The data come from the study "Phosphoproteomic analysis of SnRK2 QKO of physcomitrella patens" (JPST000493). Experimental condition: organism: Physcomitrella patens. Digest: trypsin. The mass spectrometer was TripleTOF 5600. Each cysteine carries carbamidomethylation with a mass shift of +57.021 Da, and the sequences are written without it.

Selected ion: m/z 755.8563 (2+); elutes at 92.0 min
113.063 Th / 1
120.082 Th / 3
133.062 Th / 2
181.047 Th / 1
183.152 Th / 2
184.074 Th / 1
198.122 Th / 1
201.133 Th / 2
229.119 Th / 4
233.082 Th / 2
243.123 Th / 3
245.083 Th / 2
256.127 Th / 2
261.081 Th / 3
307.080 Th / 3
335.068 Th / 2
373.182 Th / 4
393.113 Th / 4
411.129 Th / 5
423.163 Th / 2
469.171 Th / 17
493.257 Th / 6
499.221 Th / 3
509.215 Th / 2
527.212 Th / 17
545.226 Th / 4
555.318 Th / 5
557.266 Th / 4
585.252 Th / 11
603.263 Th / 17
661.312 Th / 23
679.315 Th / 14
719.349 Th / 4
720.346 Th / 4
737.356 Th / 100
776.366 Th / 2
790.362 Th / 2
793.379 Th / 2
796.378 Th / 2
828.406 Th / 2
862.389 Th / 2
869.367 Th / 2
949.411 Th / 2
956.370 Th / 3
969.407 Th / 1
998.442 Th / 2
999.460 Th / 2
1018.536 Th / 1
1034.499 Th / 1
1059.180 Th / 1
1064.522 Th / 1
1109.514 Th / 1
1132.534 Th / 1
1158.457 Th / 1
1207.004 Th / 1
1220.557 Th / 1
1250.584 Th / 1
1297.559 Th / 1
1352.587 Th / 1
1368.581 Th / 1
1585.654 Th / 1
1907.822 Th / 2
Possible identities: no peptide assigned